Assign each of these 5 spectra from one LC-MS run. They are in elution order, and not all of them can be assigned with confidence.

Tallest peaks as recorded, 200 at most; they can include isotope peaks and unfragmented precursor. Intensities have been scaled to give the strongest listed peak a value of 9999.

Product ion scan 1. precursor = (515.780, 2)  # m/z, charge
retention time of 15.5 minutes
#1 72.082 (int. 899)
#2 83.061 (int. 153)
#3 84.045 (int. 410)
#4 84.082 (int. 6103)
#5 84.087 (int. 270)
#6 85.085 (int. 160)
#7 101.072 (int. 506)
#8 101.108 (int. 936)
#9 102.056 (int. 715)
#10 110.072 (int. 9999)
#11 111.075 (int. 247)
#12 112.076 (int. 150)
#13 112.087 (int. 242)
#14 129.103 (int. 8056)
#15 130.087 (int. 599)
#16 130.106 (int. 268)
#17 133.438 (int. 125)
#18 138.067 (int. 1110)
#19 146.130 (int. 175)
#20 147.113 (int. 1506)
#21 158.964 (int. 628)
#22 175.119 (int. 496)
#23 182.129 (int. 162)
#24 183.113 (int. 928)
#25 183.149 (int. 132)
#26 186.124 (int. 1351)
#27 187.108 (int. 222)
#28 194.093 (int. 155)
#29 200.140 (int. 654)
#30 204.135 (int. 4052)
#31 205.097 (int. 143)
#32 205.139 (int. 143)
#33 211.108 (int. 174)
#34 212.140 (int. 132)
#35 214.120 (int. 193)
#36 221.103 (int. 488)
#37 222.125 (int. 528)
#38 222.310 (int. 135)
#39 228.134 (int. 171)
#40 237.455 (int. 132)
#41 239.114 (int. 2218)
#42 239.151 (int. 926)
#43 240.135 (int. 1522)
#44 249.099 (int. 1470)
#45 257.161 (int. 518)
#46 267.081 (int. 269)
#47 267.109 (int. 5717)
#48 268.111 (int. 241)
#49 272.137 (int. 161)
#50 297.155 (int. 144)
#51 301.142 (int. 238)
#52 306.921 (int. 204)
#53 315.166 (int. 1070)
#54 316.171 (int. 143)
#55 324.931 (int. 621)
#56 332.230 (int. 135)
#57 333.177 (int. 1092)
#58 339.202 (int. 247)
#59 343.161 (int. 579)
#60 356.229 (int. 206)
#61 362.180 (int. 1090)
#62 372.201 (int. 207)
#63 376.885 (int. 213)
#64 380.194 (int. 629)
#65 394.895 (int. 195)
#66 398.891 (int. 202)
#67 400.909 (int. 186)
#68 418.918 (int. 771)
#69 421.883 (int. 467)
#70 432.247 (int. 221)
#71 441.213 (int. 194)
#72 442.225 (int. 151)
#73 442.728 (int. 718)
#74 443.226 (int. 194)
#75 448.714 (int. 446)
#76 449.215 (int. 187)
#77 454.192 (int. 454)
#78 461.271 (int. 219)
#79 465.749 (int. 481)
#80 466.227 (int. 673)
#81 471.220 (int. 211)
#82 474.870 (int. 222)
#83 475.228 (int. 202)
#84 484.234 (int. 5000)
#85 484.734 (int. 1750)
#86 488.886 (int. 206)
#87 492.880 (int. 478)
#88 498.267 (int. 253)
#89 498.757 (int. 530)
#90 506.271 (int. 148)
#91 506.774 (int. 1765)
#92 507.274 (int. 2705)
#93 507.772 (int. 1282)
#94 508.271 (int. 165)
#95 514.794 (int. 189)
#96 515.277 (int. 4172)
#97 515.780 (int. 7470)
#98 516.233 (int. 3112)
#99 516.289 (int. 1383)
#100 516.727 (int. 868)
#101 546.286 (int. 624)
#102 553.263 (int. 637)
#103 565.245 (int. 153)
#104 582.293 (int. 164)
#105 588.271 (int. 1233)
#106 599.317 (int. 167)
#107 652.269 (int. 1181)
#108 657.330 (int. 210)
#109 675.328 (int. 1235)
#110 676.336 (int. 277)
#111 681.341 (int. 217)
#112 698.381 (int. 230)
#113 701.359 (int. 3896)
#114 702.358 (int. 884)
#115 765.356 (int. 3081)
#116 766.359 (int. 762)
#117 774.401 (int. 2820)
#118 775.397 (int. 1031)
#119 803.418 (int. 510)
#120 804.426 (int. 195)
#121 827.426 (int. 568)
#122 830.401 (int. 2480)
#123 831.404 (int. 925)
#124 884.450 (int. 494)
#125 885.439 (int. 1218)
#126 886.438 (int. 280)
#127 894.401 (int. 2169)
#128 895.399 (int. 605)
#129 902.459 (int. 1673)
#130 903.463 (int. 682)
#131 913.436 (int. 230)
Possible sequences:
1. KQVENVEGK 99%
Matched peaks: 147.113 (y1) | 204.135 (y2) | 333.177 (y3) | 432.247 (y4) | 546.286 (y5) | 675.328 (y6) | 774.401 (y7) | 902.459 (y8) | 257.161 (b2) | 356.229 (b3) | 599.317 (b5) | 698.381 (b6) | 827.426 (b7) | 884.450 (b8) | 442.728 (b8²⁺) | 129.103 (y1-H2O) | 130.087 (y1-NH3) | 186.124 (y2-H2O) | 187.108 (y2-NH3) | 315.166 (y3-H2O) | 885.439 (y8-NH3) | 239.151 (b2-H2O) | 240.135 (b2-NH3) | 339.202 (b3-NH3) | 582.293 (b5-NH3) | 101.108 (a1) | 506.774 (p-H2O²⁺) | 507.274 (p-NH3²⁺) | 515.780 (p²⁺) | 343.161 (internal VEN) | 471.220 (internal QVEN) | 72.082 (imm(V)) | 84.045 (imm(E-H2O)) | 84.082 (imm(K-NH3)) | 101.072 (imm(Q)) | 102.056 (imm(E)) | 85.085 (imm(K-NH3) M+1) | 130.106 (y1-H2O M+1) | 205.139 (y2 M+1) | 316.171 (y3-H2O M+1) | 443.226 (b8²⁺ M+1) | 507.772 (p-NH3²⁺ M+1) | 508.271 (p-NH3²⁺ M+2) | 676.336 (y6 M+1) | 886.438 (y8-NH3 M+1) | 903.463 (y8 M+1)

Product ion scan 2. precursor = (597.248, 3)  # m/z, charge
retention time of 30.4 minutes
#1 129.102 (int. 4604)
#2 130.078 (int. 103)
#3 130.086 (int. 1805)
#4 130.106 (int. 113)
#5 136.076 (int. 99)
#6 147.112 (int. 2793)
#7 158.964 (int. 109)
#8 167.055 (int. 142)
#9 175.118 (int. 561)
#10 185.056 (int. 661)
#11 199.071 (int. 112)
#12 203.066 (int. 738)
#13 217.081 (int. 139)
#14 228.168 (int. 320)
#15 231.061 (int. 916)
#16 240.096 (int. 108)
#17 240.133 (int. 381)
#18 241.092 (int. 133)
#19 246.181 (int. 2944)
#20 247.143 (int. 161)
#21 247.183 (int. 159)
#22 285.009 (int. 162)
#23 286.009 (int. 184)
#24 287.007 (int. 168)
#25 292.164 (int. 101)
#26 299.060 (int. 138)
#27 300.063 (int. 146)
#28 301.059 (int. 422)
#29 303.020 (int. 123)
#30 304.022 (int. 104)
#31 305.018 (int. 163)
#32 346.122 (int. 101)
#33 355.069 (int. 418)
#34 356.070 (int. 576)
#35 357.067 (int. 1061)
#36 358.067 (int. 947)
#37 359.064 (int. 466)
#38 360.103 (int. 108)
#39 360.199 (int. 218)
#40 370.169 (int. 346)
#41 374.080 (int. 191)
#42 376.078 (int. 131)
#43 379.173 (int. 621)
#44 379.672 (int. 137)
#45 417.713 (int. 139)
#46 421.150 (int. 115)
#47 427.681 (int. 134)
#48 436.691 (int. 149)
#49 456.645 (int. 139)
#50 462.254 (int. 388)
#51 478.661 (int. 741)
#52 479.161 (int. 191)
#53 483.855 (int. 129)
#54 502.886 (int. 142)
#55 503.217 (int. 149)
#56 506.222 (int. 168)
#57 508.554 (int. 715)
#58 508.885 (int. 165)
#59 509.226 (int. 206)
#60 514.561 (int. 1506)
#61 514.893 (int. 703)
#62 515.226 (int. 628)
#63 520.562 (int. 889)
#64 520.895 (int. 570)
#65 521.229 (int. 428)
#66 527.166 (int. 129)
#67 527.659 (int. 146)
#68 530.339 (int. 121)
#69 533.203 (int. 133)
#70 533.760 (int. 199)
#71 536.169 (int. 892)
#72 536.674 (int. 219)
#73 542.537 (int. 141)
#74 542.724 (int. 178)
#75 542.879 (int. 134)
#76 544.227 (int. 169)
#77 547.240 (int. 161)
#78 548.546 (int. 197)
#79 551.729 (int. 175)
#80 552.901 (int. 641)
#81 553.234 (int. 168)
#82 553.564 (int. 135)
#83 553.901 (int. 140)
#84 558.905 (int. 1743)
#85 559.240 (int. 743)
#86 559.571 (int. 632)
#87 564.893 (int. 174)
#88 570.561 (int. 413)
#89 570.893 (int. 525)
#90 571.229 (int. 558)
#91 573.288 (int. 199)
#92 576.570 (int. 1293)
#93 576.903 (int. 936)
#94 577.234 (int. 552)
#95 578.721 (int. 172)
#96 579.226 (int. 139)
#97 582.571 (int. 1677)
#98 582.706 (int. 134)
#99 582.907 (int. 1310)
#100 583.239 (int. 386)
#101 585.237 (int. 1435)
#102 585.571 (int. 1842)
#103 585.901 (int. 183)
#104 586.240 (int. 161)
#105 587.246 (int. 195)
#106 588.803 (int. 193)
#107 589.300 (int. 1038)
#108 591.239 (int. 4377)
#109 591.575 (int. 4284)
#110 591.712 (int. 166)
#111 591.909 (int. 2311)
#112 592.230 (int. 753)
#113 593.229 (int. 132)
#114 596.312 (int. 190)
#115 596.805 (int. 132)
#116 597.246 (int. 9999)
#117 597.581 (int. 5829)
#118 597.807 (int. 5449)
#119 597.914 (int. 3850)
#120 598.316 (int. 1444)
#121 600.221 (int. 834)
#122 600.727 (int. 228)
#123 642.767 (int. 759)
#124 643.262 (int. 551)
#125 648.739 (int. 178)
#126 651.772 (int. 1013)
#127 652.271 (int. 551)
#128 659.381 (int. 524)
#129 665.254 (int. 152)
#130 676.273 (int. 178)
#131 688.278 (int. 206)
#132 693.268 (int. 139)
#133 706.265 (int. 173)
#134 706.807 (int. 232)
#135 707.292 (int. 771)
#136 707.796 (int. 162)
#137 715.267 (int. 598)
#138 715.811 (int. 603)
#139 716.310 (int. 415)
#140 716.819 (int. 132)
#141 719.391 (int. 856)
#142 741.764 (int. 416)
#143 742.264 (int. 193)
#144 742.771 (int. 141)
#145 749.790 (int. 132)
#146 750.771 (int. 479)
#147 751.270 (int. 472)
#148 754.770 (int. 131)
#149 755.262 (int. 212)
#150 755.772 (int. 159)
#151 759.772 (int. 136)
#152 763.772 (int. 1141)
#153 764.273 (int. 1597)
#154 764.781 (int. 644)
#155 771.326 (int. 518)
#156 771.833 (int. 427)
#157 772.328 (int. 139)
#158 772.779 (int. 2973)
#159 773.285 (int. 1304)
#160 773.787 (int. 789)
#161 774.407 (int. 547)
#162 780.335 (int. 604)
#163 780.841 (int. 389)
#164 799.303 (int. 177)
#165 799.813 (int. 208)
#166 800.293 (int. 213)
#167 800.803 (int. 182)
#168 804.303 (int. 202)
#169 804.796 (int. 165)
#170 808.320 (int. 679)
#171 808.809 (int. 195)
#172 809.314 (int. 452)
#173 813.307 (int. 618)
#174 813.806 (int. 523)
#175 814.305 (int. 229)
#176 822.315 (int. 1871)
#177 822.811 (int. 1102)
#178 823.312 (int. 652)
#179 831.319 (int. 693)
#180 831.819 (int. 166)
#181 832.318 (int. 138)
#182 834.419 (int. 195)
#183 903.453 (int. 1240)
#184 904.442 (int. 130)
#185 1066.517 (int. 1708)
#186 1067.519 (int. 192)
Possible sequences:
1. DDEKAETEDKESEVK plus a calcium ion in place of two protons (+37.947 Da), site not determined 90%
Matched peaks: 147.112 (y1) | 246.181 (y2) | 462.254 (y4) | 719.391 (y6) | 360.199 (y6²⁺) | 834.419 (y7) | 417.713 (y7²⁺) | 551.729 (y9²⁺) | 651.772 (y11²⁺) | 715.811 (y12²⁺) | 780.335 (y13²⁺) | 520.562 (y13³⁺) | 558.905 (y14³⁺) | 231.061 (b2) | 360.103 (b3) | 688.278 (b6) | 478.661 (b8²⁺) | 536.169 (b9²⁺) | 600.221 (b10²⁺) | 772.779 (b13²⁺) | 822.315 (b14²⁺) | 129.102 (y1-H2O) | 130.086 (y1-NH3) | 228.168 (y2-H2O) | 573.288 (y5-H2O) | 542.724 (y9-H2O²⁺) | 642.767 (y11-H2O²⁺) | 706.807 (y12-H2O²⁺) | 527.166 (b9-H2O²⁺) | 527.659 (b9-NH3²⁺) | 591.712 (b10-NH3²⁺) | 763.772 (b13-H2O²⁺) | 764.273 (b13-NH3²⁺) | 813.307 (b14-H2O²⁺) | 203.066 (a2) | 591.239 (p-H2O³⁺) | 597.246 (p³⁺) | 199.071 (internal ES-H2O) | 217.081 (internal ES) | 346.122 (internal ESE) | 130.106 (y1-H2O M+1) | 247.183 (y2 M+1) | 479.161 (b8²⁺ M+1) | 520.895 (y13³⁺ M+1) | 521.229 (y13³⁺ M+2) | 536.674 (b9²⁺ M+1) | 559.240 (y14³⁺ M+1) | 559.571 (y14³⁺ M+2) | 591.575 (p-H2O³⁺ M+1) | 591.909 (p-H2O³⁺ M+2) | 597.581 (p³⁺ M+1) | 597.914 (p³⁺ M+2) | 600.727 (b10²⁺ M+1) | 652.271 (y11²⁺ M+1) | 716.310 (y12²⁺ M+1) | 716.819 (y12²⁺ M+2) | 764.781 (b13-NH3²⁺ M+1) | 773.285 (b13²⁺ M+1) | 773.787 (b13²⁺ M+2) | 780.841 (y13²⁺ M+1) | 813.806 (b14-H2O²⁺ M+1) | 814.305 (b14-H2O²⁺ M+2) | 822.811 (b14²⁺ M+1) | 823.312 (b14²⁺ M+2)

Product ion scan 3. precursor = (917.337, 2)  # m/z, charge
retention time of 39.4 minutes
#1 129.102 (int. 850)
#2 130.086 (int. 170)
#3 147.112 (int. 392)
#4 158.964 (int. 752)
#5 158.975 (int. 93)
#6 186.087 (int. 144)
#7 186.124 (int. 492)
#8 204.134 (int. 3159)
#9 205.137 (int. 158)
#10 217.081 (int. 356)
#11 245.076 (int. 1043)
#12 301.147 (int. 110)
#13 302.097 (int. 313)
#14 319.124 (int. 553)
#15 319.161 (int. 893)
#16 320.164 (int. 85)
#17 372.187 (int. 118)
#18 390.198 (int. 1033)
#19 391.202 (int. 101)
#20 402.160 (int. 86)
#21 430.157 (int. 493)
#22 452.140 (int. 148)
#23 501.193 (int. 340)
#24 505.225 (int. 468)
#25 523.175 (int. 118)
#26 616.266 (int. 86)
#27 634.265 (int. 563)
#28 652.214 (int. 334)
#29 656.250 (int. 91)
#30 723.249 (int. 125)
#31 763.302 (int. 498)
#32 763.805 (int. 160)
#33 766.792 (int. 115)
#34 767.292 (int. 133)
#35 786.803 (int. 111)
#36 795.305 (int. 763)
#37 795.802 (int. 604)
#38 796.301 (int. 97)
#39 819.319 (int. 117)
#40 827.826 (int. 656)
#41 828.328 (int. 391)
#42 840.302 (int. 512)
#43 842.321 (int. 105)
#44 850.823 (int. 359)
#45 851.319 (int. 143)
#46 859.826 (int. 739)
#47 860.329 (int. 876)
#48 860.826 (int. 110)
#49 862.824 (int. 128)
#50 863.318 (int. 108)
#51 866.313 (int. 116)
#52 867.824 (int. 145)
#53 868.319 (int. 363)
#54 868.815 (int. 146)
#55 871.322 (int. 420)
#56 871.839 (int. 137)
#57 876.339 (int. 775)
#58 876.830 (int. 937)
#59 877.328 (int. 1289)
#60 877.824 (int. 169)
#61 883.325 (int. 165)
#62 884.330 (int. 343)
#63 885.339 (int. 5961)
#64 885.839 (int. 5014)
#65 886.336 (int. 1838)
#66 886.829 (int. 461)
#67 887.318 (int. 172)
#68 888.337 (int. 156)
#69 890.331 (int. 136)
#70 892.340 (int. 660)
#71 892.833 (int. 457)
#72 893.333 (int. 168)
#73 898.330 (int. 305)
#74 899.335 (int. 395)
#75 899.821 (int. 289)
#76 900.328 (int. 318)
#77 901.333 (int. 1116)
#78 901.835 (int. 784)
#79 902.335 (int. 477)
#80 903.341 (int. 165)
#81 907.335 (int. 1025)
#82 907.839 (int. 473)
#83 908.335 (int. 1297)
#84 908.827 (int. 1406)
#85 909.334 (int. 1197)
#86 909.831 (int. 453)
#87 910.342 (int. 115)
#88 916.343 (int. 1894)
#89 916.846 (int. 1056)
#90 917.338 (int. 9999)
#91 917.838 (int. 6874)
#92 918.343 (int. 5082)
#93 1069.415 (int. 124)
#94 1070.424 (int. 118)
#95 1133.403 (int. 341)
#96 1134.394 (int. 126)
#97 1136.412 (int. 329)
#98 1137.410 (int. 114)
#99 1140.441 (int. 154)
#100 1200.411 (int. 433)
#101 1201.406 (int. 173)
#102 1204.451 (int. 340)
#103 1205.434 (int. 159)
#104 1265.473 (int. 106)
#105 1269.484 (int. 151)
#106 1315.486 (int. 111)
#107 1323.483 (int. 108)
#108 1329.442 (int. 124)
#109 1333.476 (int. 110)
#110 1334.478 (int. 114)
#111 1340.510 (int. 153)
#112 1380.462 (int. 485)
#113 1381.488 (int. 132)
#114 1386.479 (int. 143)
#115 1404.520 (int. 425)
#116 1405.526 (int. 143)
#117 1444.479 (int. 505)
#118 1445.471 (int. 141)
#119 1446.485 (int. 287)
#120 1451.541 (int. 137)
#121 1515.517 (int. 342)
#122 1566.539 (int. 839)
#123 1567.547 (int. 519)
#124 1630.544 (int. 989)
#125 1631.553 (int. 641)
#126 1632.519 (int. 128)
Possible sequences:
1. DEGQAEATNM(+15.99)DEDADGK + a sodium ion in place of a proton (+21.982 Da) (site open) 90%
Matched peaks: 147.112 (y1) | 204.134 (y2) | 319.161 (y3) | 390.198 (y4) | 505.225 (y5) | 634.265 (y6) | 1333.476 (y12) | 1404.520 (y13) | 766.792 (y14²⁺) | 795.305 (y15²⁺) | 859.826 (y16²⁺) | 245.076 (b2) | 302.097 (b3) | 430.157 (b4) | 501.193 (b5) | 652.214 (b6) | 723.249 (b7) | 1200.411 (b11) | 1329.442 (b12) | 1444.479 (b13) | 1515.517 (b14) | 1630.544 (b15) | 129.102 (y1-H2O) | 130.086 (y1-NH3) | 186.124 (y2-H2O) | 301.147 (y3-H2O) | 372.187 (y4-H2O) | 616.266 (y6-H2O) | 1269.484 (y12-CH4SO) | 1315.486 (y12-H2O) | 763.302 (y15-CH4SO²⁺) | 827.826 (y16-CH4SO²⁺) | 850.823 (y16-H2O²⁺) | 1136.412 (b11-CH4SO) | 1566.539 (b15-CH4SO) | 217.081 (a2) | 402.160 (a4) | 885.339 (p-CH4SO²⁺) | 908.335 (p-H2O²⁺) | 917.338 (p²⁺) | 205.137 (y2 M+1) | 320.164 (y3 M+1) | 391.202 (y4 M+1) | 763.805 (y15-CH4SO²⁺ M+1) | 767.292 (y14²⁺ M+1) | 795.802 (y15²⁺ M+1) | 796.301 (y15²⁺ M+2) | 828.328 (y16-CH4SO²⁺ M+1) | 851.319 (y16-H2O²⁺ M+1) | 860.329 (y16²⁺ M+1) | 860.826 (y16²⁺ M+2) | 885.839 (p-CH4SO²⁺ M+1) | 886.336 (p-CH4SO²⁺ M+2) | 886.829 (p-CH4SO²⁺ M+3) | 917.838 (p²⁺ M+1) | 918.343 (p²⁺ M+2) | 1137.410 (b11-CH4SO M+1) | 1201.406 (b11 M+1) | 1334.478 (y12 M+1) | 1405.526 (y13 M+1) | 1445.471 (b13 M+1) | 1567.547 (b15-CH4SO M+1) | 1631.553 (b15 M+1)

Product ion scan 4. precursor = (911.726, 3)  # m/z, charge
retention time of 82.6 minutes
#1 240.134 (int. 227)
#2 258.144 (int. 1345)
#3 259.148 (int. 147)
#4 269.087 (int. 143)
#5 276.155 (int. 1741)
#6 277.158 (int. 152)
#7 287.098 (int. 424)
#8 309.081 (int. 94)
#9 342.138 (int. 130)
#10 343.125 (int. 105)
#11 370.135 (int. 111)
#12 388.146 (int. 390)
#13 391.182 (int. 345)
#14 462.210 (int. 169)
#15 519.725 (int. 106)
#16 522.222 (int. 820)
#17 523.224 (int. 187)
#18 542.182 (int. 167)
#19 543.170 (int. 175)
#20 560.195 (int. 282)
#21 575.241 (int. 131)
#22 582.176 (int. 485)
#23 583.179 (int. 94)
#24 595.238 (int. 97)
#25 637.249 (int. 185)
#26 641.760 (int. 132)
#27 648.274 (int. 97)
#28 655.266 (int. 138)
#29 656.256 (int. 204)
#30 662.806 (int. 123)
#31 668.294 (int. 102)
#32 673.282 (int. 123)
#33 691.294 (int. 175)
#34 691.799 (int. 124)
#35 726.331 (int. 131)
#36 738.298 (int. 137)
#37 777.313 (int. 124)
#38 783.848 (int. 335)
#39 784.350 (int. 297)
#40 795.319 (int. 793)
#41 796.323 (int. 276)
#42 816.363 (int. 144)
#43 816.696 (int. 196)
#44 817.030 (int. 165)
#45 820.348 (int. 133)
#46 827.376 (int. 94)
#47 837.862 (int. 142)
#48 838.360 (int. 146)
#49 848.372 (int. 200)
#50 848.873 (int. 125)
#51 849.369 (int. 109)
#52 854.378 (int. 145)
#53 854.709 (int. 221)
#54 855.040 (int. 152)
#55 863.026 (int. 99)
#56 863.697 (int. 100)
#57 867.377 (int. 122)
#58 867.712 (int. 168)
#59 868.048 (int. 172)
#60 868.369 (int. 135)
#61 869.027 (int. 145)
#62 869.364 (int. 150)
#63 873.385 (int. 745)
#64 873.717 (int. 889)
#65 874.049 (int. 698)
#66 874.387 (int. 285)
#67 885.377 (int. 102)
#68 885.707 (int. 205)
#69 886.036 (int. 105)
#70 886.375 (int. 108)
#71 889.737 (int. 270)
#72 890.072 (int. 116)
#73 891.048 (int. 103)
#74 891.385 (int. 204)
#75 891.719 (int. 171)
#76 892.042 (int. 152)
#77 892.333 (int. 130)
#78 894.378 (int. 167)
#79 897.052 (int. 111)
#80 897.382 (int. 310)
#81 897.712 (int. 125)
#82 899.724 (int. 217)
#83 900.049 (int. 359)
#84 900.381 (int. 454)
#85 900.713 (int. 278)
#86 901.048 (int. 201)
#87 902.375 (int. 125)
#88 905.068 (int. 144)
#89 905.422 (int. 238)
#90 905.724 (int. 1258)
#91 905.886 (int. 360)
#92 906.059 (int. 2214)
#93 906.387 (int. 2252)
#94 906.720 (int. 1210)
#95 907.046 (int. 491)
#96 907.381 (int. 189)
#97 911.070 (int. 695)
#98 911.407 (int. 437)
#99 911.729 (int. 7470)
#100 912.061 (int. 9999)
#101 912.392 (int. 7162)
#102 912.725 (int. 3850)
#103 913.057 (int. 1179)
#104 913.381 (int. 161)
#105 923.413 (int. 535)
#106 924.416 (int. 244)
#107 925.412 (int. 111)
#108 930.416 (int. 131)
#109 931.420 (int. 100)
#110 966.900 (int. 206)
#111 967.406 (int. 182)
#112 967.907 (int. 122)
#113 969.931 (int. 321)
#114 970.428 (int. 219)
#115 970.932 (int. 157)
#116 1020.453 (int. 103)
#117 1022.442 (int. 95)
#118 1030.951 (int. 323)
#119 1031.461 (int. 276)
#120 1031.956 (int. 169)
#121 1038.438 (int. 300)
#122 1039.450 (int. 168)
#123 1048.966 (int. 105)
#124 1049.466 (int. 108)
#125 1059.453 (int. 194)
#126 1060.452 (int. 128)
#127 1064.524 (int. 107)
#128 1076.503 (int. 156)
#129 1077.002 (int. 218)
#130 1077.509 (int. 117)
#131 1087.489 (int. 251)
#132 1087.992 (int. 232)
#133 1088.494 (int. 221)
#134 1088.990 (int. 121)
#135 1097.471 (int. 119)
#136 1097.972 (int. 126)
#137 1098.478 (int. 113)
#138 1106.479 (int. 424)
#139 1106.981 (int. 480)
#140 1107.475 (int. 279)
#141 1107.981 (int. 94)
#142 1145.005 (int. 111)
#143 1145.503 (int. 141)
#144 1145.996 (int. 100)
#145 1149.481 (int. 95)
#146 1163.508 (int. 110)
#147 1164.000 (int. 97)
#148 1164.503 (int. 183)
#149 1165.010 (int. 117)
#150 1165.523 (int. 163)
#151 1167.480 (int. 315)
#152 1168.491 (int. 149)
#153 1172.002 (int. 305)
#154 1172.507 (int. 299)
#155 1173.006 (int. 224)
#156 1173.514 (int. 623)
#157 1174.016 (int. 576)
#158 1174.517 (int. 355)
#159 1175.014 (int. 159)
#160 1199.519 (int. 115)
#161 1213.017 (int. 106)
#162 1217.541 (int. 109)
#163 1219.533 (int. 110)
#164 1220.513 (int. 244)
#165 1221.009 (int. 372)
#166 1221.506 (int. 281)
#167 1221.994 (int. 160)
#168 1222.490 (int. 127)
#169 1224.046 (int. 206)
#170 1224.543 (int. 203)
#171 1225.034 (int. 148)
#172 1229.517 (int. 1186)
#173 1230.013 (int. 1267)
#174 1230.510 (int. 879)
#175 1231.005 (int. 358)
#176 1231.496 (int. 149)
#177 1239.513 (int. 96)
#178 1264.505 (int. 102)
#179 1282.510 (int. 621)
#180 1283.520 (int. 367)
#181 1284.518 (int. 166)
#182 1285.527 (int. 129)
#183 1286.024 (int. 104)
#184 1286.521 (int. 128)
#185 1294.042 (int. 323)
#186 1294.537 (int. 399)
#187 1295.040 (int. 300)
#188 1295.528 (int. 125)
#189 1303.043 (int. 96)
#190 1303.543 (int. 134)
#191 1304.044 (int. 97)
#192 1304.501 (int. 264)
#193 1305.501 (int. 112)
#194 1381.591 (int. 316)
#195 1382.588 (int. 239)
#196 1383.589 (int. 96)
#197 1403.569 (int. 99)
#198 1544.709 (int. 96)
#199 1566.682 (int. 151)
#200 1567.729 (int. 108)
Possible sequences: unassigned

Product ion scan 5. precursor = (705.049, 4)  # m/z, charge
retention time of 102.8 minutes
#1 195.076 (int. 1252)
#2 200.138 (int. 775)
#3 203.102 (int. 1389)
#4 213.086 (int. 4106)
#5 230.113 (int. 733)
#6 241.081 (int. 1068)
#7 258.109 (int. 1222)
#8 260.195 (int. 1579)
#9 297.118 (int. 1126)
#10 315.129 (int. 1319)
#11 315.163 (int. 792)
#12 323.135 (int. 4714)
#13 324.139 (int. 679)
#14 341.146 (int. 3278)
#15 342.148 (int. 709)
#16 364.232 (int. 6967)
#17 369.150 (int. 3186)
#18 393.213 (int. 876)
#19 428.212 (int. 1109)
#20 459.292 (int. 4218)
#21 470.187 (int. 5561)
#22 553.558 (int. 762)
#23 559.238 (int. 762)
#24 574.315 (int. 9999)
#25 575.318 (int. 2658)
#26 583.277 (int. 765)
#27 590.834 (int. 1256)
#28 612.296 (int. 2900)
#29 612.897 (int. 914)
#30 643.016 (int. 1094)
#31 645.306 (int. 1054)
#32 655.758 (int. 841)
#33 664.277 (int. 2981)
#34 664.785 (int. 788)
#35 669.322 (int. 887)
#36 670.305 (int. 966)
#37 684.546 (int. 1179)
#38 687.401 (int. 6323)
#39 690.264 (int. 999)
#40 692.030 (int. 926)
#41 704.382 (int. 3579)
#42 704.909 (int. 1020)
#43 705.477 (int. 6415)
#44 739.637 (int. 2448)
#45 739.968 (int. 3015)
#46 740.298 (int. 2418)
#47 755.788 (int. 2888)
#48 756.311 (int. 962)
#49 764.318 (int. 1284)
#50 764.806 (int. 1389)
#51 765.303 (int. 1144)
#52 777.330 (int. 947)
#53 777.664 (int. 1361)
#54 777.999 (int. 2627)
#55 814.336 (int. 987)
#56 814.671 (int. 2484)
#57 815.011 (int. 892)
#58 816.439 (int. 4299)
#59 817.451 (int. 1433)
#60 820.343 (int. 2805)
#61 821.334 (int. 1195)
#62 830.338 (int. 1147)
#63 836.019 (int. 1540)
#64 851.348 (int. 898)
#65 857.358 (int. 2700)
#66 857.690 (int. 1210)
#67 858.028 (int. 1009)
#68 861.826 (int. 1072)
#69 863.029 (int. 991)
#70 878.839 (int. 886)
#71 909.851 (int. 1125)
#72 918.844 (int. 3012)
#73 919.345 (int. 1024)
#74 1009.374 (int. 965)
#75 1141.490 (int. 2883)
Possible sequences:
1. ETQELAKDEDMAEPDNM(+15.99)EIDAQIK and a calcium ion in place of two protons (+37.947 Da), position not fixed by the fragments 80%
2. ETQELAKDEDMAEP(+15.99)DNMEIDAQIK, carrying a calcium ion in place of two protons (+37.947 Da) at an undetermined site 5%
The peaks do not settle the modification site.
Matched peaks, taking the likeliest candidate: 260.195 (y2) | 459.292 (y4) | 574.315 (y5) | 687.401 (y6) | 816.439 (y7) | 645.306 (y11²⁺) | 764.318 (y13²⁺) | 1009.374 (y17²⁺) | 739.637 (y19³⁺) | 777.330 (y20³⁺) | 820.343 (y21³⁺) | 863.029 (y22³⁺) | 821.334 (y14-NH3²⁺) | 878.839 (y15-NH3²⁺) | 213.086 (b2-H2O) | 341.146 (b3-H2O) | 470.187 (b4-H2O) | 583.277 (b5-H2O) | 1141.490 (b10-H2O) | 755.788 (b13-H2O²⁺) | 861.826 (b15-H2O²⁺) | 918.844 (b16-H2O²⁺) | 203.102 (a2) | 200.138 (internal AK) | 230.113 (internal TQ) | 258.109 (internal QE) | 315.129 (internal DAQ) | 315.163 (internal AKD) | 428.212 (internal IDAQ) | 342.148 (b3-H2O M+1) | 575.318 (y5 M+1) | 739.968 (y19³⁺ M+1) | 740.298 (y19³⁺ M+2) | 777.664 (y20³⁺ M+1) | 777.999 (y20³⁺ M+2) | 919.345 (b16-H2O²⁺ M+1)

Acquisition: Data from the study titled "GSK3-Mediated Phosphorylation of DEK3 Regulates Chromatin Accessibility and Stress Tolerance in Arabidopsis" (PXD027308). Source organism: Arabidopsis thaliana. The sample: material: seedling nuclei; time: 10 days old; genotype: DEK3 T313A-GFP (phospho-null); treatment: GFP immunoprecipitation; extract: anti-GFP pull-down of cross-linked nuclear extract. Protease for the digest: trypsin. Spectra were recorded on Q Exactive using HCD fragmentation.